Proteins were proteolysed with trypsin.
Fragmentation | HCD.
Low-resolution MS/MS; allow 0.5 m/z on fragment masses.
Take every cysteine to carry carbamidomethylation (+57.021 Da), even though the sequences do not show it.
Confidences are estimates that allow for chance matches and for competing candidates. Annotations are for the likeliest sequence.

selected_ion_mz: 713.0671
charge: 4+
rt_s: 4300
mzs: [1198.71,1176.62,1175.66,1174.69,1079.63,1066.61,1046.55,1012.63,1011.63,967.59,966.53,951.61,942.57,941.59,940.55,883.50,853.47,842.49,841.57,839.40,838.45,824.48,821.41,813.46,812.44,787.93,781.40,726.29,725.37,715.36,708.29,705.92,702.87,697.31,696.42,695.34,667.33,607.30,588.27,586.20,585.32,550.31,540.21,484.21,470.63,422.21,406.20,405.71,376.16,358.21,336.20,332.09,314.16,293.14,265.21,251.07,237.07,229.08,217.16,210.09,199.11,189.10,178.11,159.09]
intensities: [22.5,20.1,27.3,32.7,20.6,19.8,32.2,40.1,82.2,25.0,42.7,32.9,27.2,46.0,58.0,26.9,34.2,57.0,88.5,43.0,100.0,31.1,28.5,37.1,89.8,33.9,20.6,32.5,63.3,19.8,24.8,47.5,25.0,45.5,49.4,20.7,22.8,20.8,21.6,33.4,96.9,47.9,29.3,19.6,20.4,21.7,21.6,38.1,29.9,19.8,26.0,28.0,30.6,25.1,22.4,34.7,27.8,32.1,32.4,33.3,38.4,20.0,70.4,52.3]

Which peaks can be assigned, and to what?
{"422.21": "y3+", "585.32": "y4+", "293.14": "y4++", "812.44": "y6+", "883.50": "y7+", "1046.55": "y8+", "667.33": "b6+", "853.47": "b7+", "966.53": "b8+", "484.21": "b8++", "1079.63": "b9+", "540.21": "b9++", "705.92": "b12++", "695.34": "y5-H2O+", "159.09": "imm(W)", "586.20": "y4+ M+1", "813.46": "y6+ M+1", "967.59": "b8+ M+1"}

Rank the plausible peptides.
KGNDDHWIIDTDYETYAVQYSCR
Match confidence: 99%

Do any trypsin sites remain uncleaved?
It contains 1, located after K1.

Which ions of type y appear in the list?
y3, y4, y6, y7 and y8.